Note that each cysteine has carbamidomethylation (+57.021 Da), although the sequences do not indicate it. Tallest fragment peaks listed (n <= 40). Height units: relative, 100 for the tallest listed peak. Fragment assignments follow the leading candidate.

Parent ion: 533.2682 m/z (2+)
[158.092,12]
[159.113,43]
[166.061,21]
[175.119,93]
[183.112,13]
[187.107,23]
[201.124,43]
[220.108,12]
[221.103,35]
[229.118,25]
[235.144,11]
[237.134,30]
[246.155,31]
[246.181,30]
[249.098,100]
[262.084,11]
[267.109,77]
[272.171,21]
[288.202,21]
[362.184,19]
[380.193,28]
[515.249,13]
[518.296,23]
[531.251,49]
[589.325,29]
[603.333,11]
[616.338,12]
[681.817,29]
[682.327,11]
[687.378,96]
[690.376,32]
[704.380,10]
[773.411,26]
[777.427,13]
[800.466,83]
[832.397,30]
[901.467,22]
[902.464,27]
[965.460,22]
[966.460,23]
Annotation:
* 158.092 = y1-17
* 175.119 = y1
* 201.124 = a2
* 229.118 = b2
* 288.202 = y2
* 518.296 = y4
* 589.325 = y5
* 690.376 = y6
* 773.411 = y7-64
* 966.460 = y8
Putative IDs:
* VEM[+15.9949]TATELR	strong
PTMs: oxidation on M3
Calculated monoisotopic mass: 1064.5172 Da
Bond coverage: 7 of 8
Protein's organism: Ruegeria pomeroyi
Stretches of unproven order: T6-E7
Likely interfering peptide: EHIAQIEAR [z=2] - y2 246.155, b2 267.109, b3 380.193, y5 616.338, y6 687.378, y7 800.466

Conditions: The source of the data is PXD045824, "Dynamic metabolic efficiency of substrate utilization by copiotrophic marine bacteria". Species in the dataset: Alteromonas macleodii and Ruegeria pomeroyi DSS-3. Proteolysis was carried out with trypsin. Data were collected on Orbitrap Fusion.